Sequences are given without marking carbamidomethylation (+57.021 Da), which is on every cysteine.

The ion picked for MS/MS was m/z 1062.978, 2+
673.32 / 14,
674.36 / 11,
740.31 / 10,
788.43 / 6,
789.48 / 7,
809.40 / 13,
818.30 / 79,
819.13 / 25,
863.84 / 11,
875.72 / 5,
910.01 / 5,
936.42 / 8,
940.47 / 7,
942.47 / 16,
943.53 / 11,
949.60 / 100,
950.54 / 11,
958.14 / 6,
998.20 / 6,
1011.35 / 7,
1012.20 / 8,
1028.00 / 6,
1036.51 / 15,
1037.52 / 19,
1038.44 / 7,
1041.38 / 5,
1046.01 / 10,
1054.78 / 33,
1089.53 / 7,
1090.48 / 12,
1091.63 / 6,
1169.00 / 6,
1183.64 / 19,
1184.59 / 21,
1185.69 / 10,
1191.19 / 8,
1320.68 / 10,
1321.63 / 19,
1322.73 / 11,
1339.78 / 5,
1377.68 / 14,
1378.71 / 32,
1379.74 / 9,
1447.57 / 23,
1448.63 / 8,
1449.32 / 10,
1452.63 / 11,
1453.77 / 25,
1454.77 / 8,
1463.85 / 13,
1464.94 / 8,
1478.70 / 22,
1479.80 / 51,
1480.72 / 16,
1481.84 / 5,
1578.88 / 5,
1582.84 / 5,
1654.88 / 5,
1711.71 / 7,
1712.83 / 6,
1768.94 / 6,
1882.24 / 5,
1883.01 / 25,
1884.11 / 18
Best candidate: IDFDGVTGHFTFDEEGNPK (confidence 99%)
PTMs: none
Chemical formula: C95H133N23O33
Calculated mass: 2123.9436 Da
Explained intensity: 25%
Backbone bonds with an ion: 9 of 18
Precursor neutral mass: 2123.941 Da
Peak assignments:
  673.32 y(6)
  788.43 y(7)
  789.48 y(14)++
  818.30 y(15)++
  942.47 b(9)
  943.53 b(9) M+1
  1036.51 y(9)
  1089.53 b(10)
  1183.64 y(10)
  1320.68 y(11)
  1377.68 y(12)
  1452.63 b(13)
  1478.70 y(13)

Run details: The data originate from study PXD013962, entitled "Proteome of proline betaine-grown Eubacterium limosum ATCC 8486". Organism of origin: Eubacterium limosum. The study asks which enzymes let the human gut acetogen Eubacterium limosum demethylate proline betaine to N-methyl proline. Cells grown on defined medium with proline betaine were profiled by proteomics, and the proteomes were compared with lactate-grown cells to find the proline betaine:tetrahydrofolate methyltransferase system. Conditions of this sample: strain: ATCC 8486; material: cells; medium: defined medium with 50 mM proline betaine; treatment: growth substrate proline betaine. The proteins were cleaved with trypsin. Instrument used: Orbitrap Fusion. Fragment m/z values are accurate only to about 0.5.